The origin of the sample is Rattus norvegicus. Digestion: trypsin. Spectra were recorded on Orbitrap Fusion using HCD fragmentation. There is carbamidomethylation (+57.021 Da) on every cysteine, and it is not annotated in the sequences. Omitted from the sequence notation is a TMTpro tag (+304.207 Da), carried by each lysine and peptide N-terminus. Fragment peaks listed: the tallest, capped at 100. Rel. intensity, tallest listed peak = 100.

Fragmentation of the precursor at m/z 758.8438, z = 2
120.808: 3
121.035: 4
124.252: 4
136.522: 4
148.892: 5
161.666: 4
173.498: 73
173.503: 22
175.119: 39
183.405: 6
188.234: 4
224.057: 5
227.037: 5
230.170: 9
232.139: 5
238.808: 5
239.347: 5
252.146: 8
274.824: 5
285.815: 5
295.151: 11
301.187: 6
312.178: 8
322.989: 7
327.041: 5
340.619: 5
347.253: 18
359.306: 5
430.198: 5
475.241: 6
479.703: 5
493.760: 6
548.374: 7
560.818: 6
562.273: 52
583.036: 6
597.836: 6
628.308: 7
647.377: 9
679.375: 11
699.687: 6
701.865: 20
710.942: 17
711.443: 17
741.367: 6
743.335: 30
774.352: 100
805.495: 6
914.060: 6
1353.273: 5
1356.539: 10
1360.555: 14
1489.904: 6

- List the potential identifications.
  YCDPDSYHR
How sure: confident, 98%

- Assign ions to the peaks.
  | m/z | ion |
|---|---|
| 774.35 | y6+ |
| 562.27 | y4+ |
| 175.12 | y1+ |
| 743.34 | b3+ |
| 295.15 | y2-NH3+ |
| 312.18 | y2+ |
| 628.31 | b2+ |
| 475.24 | y3+ |

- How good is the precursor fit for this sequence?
  The calculated m/z equals 758.8441; accordingly, the error equals -0.4 ppm.

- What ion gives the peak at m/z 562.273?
  The peak at m/z 562.273 comes from y4+, that is, the last 4 residues (SYHR), charge 1+.

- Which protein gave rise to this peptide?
  Splicing factor U2AF subunit (U2af2, F2Z3T9), residues 463 to 471.